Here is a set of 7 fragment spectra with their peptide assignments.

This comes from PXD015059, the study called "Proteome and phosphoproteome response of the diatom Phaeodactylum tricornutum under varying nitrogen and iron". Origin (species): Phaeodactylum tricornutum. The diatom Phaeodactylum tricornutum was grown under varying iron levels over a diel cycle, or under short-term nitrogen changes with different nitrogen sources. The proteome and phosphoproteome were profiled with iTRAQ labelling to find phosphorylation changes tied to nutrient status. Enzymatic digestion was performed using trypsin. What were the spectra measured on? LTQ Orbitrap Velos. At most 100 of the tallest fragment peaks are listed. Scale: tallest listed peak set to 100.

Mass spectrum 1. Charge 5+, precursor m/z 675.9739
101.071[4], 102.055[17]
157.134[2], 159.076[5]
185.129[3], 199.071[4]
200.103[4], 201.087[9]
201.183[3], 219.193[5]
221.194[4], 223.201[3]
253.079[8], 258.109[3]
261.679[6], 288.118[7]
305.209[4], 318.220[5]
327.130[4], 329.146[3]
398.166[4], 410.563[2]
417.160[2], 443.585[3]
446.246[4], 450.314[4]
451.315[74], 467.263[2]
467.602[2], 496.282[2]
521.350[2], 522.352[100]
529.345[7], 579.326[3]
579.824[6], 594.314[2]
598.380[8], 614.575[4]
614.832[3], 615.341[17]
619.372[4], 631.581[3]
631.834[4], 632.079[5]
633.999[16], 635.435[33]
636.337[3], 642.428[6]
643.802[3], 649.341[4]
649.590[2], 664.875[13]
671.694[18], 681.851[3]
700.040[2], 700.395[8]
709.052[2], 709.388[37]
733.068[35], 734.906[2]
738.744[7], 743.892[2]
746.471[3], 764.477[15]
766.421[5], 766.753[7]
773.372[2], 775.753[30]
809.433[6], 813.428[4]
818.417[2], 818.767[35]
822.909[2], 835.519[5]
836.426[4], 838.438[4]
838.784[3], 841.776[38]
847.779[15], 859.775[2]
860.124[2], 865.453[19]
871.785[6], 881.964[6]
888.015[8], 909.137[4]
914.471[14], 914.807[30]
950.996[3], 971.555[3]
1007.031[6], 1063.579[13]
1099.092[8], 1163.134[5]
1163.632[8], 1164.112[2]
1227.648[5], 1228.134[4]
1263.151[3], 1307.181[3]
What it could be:
#1 [iTRAQ8plex]-SLRDDVPAAVASFEHIIAQESAELAK[iTRAQ8plex] | secure, 99%
Cleavages seen: 17 of 25
Observed mass: 3374.833 Da
Explained peaks:
imm Q: 101.071
imm E: 102.055
internal IA-CO: 157.134
internal AS: 159.076
internal IA: 185.129
internal AQ: 200.103
internal AE: 201.087
internal QE: 258.109
y2++: 261.679
internal ESA: 288.118
y3++: 318.220
internal AQE: 329.146
internal ESAE: 417.160
b5++: 446.246
y1+: 451.315
y2+: 522.352
b8++: 579.824
b9++: 615.341
b15+++: 633.999
y3+: 635.435
b10++: 664.875
b16+++: 671.694
b11++: 700.395
b17+++: 709.388
b18+++: 733.068
b12-H2O++: 734.906
y4-H2O+: 746.471
y4+: 764.477
b19+++: 775.753
b20+++: 818.767
y5+: 835.519
b21+++: 847.779
b14++: 881.964
b23+++: 914.471
b23+++ 13C: 914.807
b16++: 1007.031
b17++: 1063.579
b18++: 1099.092
b19++: 1163.134
b19++ 13C: 1163.632
b20++: 1227.648

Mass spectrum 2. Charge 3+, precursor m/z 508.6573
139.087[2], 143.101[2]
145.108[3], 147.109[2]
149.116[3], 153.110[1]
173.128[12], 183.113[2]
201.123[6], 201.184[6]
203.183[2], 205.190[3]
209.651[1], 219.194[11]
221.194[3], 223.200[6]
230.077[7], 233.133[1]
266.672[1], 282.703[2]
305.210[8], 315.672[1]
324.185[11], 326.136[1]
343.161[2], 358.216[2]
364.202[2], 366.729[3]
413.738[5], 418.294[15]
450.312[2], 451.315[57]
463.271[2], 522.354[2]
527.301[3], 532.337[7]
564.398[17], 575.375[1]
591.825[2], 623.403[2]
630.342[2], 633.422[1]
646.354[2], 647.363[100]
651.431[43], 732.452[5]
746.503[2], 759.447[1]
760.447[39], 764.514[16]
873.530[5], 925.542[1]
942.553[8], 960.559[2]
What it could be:
#1 [iTRAQ8plex]-LNDIISIK[iTRAQ8plex] | secure, 99%
Cleavages seen: 7 of 7
Observed mass: 1522.950 Da
Explained peaks:
internal IS-CO: 173.128
internal IS-H2O: 183.113
internal IS: 201.123
internal ND: 230.077
y2++: 282.703
cleaved tag: 305.210
internal NDI: 343.161
b1+: 418.294
y1+: 451.315
b2+: 532.337
y2+: 564.398
b3-NH3+: 630.342
y3-H2O+: 633.422
b3+: 647.363
y3+: 651.431
a4+: 732.452
y4-H2O+: 746.503
b4+: 760.447
y4+: 764.514
b5+: 873.530
b6-H2O+: 942.553
b6+: 960.559

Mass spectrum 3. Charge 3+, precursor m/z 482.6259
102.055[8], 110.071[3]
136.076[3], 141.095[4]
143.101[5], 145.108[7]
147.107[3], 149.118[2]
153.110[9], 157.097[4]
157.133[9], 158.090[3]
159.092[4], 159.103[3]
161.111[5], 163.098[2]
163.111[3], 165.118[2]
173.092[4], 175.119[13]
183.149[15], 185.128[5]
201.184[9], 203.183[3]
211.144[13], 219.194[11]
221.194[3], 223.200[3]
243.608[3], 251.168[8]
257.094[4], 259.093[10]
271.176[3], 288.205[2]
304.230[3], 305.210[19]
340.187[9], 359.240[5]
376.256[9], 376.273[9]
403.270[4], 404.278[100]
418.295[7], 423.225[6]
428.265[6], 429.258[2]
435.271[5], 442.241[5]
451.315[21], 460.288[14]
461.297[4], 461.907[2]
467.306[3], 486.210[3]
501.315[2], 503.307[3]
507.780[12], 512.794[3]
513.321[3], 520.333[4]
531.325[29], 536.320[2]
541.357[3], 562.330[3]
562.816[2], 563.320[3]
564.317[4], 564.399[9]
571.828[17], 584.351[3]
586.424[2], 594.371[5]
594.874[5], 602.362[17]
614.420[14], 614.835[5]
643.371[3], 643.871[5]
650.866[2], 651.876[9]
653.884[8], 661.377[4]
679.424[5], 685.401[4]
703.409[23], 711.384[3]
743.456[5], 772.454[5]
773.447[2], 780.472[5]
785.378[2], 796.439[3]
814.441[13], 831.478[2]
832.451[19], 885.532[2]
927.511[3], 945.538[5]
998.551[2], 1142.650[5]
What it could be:
#1 [iTRAQ8plex]-VPLETAATALR | secure, 99%
Cleavages seen: 10 of 10
Observed mass: 1444.856 Da
Explained peaks:
imm E: 102.055
y1-NH3+: 158.090
y1+: 175.119
y2-NH3+: 271.176
y2+: 288.205
cleaved tag: 305.210
internal PLE: 340.187
y3+: 359.240
b1+: 404.278
y4+: 460.288
y10-H2O++: 512.794
y5+: 531.325
y6-H2O+: 584.351
a3+: 586.424
y6+: 602.362
b3+: 614.420
y7-H2O+: 685.401
y7+: 703.409
b4+: 743.456
y8-H2O+: 814.441
y8+: 832.451
y9+: 945.538

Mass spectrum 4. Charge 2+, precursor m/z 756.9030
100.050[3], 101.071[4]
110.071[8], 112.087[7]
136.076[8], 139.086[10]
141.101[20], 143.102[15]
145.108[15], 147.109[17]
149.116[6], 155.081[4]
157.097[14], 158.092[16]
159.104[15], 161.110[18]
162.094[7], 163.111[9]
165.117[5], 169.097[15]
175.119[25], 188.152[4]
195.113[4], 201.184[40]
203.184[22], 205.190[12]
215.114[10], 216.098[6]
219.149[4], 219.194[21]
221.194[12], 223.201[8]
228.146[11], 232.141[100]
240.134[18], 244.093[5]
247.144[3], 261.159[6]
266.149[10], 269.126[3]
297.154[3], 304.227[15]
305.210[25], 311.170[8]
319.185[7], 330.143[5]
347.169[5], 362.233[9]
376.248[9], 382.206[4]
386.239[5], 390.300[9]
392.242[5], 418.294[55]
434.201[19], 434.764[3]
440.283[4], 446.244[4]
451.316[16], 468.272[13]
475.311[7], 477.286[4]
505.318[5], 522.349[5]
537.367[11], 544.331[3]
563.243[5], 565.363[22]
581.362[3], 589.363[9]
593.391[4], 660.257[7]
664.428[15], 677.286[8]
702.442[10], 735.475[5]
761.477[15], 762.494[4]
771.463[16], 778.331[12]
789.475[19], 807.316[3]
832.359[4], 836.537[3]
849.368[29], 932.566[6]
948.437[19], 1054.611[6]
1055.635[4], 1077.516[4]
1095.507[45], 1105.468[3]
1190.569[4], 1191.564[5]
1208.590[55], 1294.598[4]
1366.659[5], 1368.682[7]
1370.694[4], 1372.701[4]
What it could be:
#1 [iTRAQ8plex]-LFVATNESDGR | secure, 99%
Cleavages seen: 10 of 10
Observed mass: 1511.791 Da
Explained peaks:
imm R-NH3: 112.087
y1-NH3+: 158.092
y1+: 175.119
y2-NH3+: 215.114
y2+: 232.141
cleaved tag: 305.210
y3-NH3+: 330.143
y3+: 347.169
a1+: 390.300
b1+: 418.294
y4+: 434.201
a2+: 537.367
y5+: 563.243
b2+: 565.363
y6-NH3+: 660.257
b3+: 664.428
y6+: 677.286
b4+: 735.475
y7+: 778.331
y8+: 849.368
y9+: 948.437
y10+: 1095.507

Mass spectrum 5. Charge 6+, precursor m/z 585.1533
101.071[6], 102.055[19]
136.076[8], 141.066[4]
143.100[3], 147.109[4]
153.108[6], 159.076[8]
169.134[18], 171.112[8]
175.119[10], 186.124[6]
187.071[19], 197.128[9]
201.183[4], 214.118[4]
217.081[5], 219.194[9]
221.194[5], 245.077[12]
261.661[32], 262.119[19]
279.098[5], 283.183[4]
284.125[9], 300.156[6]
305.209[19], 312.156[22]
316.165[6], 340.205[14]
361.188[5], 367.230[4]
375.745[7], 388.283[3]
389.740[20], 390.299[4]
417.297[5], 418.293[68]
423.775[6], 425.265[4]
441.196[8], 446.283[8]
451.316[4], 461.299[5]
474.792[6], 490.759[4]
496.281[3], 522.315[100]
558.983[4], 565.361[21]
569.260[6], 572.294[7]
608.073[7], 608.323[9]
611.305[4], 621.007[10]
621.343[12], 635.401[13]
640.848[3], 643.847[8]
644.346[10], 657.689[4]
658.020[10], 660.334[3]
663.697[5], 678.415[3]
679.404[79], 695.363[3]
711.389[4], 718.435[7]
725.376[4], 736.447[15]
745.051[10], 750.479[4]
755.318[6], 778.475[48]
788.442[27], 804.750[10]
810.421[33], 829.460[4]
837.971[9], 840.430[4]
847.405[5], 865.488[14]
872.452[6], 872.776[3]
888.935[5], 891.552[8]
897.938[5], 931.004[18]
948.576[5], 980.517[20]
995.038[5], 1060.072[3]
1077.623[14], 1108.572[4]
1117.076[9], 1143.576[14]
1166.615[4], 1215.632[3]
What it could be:
#1 [iTRAQ8plex]-IFNVIGEPVDEQGEVK[iTRAQ8plex]YDETLPIHR | secure, 99%
Cleavages seen: 21 of 24
Observed mass: 3504.876 Da
Explained peaks:
imm Q: 101.071
imm E: 102.055
imm Y: 136.076
internal GE-CO: 159.076
internal PV-CO: 169.134
internal IG: 171.112
y1+: 175.119
internal NV-CO: 186.124
internal GE: 187.071
internal PV: 197.128
internal NV: 214.118
internal DE-CO: 217.081
internal DE: 245.077
y4++: 261.661
internal FN: 262.119
internal YD: 279.098
internal GEP: 284.125
internal IGE: 300.156
internal PVD: 312.156
internal FNV: 361.188
a1+: 390.299
b1+: 418.293
y3+: 425.265
internal EPVD: 441.196
y8++: 490.759
y4+: 522.315
y11+++: 558.983
b2+: 565.361
internal PVDEQ: 569.260
y9++: 572.294
y13+++: 621.007
y13+++ 13C: 621.343
y5+: 635.401
y14+++: 663.697
b3+: 679.404
y6-H2O+: 718.435
y6+: 736.447
y16+++: 745.051
a4+: 750.479
b4+: 778.475
y10++: 788.442
y18+++: 810.421
y11-NH3++: 829.460
y11++: 837.971
y7+: 865.488
y20+++: 872.452
b5+: 891.552
y13++: 931.004
b6+: 948.576
y8+: 980.517
y14++: 995.038
b7+: 1077.623
y16-NH3++: 1108.572
y16++: 1117.076
y9+: 1143.576
y17++: 1166.615

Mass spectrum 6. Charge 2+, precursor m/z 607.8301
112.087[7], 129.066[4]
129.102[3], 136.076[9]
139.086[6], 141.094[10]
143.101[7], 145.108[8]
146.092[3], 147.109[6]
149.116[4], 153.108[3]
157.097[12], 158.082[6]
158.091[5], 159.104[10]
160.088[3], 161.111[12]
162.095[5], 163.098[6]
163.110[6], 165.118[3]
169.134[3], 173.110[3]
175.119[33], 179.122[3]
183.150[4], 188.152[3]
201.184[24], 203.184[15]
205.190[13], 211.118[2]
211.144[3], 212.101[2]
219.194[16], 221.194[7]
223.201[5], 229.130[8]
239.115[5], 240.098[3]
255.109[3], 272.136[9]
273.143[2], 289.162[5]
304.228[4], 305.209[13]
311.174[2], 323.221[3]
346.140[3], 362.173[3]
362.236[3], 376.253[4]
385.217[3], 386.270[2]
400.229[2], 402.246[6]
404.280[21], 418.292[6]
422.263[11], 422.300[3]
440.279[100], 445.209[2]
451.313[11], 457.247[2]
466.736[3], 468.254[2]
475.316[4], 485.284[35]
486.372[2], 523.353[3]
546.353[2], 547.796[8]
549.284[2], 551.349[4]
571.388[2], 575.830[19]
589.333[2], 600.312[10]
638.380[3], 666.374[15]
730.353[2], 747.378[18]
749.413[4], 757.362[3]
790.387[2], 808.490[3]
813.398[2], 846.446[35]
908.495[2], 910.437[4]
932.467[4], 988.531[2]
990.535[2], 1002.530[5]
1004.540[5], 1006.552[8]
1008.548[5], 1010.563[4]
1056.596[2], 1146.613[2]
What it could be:
#1 [iTRAQ8plex]-VFDM[Oxidation]INR | secure, 99%
Cleavages seen: 6 of 6
Observed mass: 1213.646 Da
Explained peaks:
imm R-NH3: 112.087
y1-NH3+: 158.091
y1+: 175.119
y2-NH3+: 272.136
y2+: 289.162
y3-NH3+: 385.217
y3+: 402.246
b1+: 404.280
y4-CH4SO+: 485.284
a2+: 523.353
y4+: 549.284
b2+: 551.349
p-CH4SO++: 575.830
y5-CH4SO+: 600.312
a3+: 638.380
b3+: 666.374
y6-CH4SO+: 747.378
b4-CH4SO+: 749.413

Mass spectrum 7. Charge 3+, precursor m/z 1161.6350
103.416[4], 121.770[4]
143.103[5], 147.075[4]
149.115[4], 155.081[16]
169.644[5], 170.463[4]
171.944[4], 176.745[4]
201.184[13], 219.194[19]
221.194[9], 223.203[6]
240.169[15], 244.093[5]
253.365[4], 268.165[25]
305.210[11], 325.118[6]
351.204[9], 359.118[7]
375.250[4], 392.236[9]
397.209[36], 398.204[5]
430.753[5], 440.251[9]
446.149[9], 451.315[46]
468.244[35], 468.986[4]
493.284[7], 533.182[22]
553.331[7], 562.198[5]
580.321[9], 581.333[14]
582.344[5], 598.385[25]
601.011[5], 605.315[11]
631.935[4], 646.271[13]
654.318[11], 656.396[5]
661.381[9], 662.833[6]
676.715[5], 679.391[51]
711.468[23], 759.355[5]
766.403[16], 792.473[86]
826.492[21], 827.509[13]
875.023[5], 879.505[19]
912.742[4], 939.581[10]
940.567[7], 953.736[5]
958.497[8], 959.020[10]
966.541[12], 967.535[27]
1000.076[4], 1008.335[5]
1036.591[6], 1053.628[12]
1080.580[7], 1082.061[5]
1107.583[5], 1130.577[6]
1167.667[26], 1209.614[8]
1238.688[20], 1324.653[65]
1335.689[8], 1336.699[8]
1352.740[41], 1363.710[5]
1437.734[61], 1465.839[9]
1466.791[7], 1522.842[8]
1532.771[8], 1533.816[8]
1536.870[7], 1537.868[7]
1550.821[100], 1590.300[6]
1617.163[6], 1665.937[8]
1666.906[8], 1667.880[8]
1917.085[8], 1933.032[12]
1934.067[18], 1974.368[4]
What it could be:
#1 [iTRAQ8plex]-STSVISSNEDLLPGIEAINANNLDLFK[iTRAQ8plex] | secure, 99%
Cleavages seen: 22 of 26
Observed mass: 3481.883 Da
Explained peaks:
internal PG: 155.081
internal NE: 244.093
internal LPG: 268.165
cleaved tag: 305.210
internal NED: 359.118
internal PGIE: 397.209
internal SNED: 446.149
y1+: 451.315
internal PGIEA: 468.244
b2+: 493.284
b3+: 580.321
y2+: 598.385
b4-H2O+: 661.381
b4+: 679.391
y3+: 711.468
b5+: 792.473
y4+: 826.492
b6+: 879.505
y5+: 939.581
b7+: 966.541
y6-NH3+: 1036.591
y6+: 1053.628
b8+: 1080.580
y7+: 1167.667
b9+: 1209.614
y8+: 1238.688
b10+: 1324.653
y9+: 1352.740
b11+: 1437.734
y10+: 1465.839
b12-NH3+: 1533.816
y11+: 1536.870
y11+ 13C: 1537.868
b12+: 1550.821
y15+: 1933.032